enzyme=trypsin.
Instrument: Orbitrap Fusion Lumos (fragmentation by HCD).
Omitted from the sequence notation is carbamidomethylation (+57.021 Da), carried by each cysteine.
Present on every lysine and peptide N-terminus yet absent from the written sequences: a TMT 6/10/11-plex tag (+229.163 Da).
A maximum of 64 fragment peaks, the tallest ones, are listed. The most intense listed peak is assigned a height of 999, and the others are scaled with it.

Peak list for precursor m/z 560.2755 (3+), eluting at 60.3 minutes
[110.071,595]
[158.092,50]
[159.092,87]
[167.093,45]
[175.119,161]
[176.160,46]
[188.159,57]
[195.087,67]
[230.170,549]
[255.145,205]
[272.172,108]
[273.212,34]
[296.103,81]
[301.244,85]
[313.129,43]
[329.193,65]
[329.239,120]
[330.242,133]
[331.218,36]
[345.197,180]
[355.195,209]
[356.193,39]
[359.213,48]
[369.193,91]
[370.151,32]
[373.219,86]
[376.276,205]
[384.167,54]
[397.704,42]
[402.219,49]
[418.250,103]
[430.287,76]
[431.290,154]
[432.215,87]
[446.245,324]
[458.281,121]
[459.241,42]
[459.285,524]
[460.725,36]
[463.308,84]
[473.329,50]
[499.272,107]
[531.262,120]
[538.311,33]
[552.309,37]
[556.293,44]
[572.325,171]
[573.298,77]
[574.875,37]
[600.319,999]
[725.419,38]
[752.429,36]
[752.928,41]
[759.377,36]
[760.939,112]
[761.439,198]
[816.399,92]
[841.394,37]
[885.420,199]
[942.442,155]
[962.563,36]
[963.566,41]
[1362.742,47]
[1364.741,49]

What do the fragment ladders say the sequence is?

The neutral mass calculated from the precursor m/z 560.2755 and charge 3+ is 1677.805 Da.

Reading the y ions from the C-terminus, with water plus a proton (19.018) as the start:
y1 175.119: +156.101 = R
y2 272.172: +97.053 = P
y3 373.219: +101.047 = T
y5 573.298: +200.079 = possibly A + E
y6 759.377: +186.079 = W
y7 816.399: +57.022 = G
y8 885.420: +69.021 = S(-18.01)
y9 942.442: +57.022 = G
Step from the final y ion to the whole peptide (MH+): 736.37 = an unresolved gap

b ladder, starting at 1.007 for a proton, read from the N-terminus:
b1 345.197: +344.190 = D with the terminal +229.16
b2 446.245: +101.048 = T
b4 600.319: +154.074 = possibly G + P

b 600.319 plus y 942.442 differs from the neutral mass plus two protons by 137.06 = H

Putting the steps together: DT[gap 154.074]HGS[Dehydrated]GW[gap 200.079]TPR. This is not a full sequence.

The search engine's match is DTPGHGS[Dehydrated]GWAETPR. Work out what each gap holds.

The gap of 154.074 is PG, calculated 154.074.
The gap of 200.079 is AE, calculated 200.080.
Peptide mass: 1677.806 Da (calculated).

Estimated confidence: good, 90%
Identified fragments: 110.071 immonium H, 158.092 y1-NH3, 159.092 immonium W, 167.093 GH-CO internal, 175.119 y1, 195.087 GH internal, 230.170 tag ion, 255.145 y2-NH3, 272.172 y2, 313.129 S[Dehydrated]GW internal, 345.197 b1, 356.193 y3-NH3, 369.193 b5 2+, 370.151 GS[Dehydrated]GW internal, 373.219 y3, 384.167 S[Dehydrated]GWA internal, 397.704 b6 2+, 418.250 a2, 432.215 b7 2+, 446.245 b2, 460.725 b8 2+, 572.325 a4, 573.298 y5, 600.319 b4, 759.377 y6, 816.399 y7, 885.420 y8, 942.442 y9